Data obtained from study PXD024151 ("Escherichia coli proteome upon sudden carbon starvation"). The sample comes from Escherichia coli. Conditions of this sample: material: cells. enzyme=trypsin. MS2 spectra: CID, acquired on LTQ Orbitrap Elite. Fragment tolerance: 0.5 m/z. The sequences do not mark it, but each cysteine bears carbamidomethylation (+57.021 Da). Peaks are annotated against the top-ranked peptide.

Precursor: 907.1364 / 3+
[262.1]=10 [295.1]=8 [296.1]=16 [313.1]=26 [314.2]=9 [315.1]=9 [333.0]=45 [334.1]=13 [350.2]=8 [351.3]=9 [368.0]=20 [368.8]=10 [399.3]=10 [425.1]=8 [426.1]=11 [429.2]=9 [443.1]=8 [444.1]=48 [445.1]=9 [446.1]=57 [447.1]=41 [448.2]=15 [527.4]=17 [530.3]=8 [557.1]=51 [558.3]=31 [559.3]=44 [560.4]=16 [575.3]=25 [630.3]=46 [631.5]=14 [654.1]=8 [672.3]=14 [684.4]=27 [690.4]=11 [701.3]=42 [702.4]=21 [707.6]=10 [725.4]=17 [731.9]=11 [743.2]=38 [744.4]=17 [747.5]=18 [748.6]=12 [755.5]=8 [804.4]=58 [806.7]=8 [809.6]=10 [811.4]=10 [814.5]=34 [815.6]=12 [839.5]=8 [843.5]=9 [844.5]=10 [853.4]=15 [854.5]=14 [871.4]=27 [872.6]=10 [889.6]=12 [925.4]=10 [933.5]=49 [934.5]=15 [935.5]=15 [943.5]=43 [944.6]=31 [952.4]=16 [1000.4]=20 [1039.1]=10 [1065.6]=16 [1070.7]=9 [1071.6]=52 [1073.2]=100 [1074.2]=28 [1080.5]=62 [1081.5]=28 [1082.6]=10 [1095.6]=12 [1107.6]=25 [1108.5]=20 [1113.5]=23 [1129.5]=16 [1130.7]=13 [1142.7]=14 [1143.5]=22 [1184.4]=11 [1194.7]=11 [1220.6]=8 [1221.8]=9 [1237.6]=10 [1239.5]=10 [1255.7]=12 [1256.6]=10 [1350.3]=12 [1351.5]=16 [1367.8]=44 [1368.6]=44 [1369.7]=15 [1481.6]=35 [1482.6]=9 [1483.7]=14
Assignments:
  313.1 b3-H2O or y3-H2O
  444.1 b4-H2O
  445.1 b4-H2O M+1
  527.4 y5
  557.1 b5-H2O
  575.3 b5
  654.1 y12^2
  672.3 b6
  690.4 y6
  707.6 b12^2
  731.9 y13^2
  747.5 y7
  804.4 y8
  933.5 y9
  934.5 y9 M+1
  1073.2 y19^2
  1080.5 y10
  1081.5 y10 M+1
  1129.5 b10
  1239.5 b11-H2O
Candidate: ENSMLPEAEQQRLLFEGGYPVLAK (almost certain, 99%)
Modified residues: none
Chemical formula: C121H191N31O38S
Precursor error: +6.9 ppm
Bonds covered: 11 of 23
From protein: tRNA (guanosine(18)-2'-O)-methyltransferase (trmH, P0AGJ3)
Residues: 174-197
Taxon: Escherichia coli
Observed mass: 2718.387 Da
Residues whose order the peaks leave open: E1-L5, E7-Q10, P20-K24